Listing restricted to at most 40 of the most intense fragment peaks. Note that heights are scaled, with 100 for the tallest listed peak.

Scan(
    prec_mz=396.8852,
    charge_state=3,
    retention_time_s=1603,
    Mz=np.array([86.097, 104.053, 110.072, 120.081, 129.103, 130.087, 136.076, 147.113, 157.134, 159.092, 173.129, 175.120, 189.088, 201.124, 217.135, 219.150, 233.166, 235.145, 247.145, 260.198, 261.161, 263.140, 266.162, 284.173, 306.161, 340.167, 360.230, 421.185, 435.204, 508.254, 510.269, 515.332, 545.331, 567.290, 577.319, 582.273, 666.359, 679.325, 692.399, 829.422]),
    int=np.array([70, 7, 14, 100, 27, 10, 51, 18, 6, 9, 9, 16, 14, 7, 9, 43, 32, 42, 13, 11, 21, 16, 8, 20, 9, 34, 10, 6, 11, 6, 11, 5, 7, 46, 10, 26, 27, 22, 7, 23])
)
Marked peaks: none made
Putative IDs: unidentified
Observed mass: 1187.634 Da

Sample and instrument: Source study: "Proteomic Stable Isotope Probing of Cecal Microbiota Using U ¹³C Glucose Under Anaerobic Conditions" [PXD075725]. Conditions of this sample: organism: mouse cecal microbiota; treatment: 100% U-13C glucose labelling; medium: deoxygenated M9 medium with 0.3 g/L sodium thioglycolate; setting: anaerobic incubation. For digestion, trypsin was used. MS/MS on Orbitrap Fusion Lumos, fragmentation by HCD.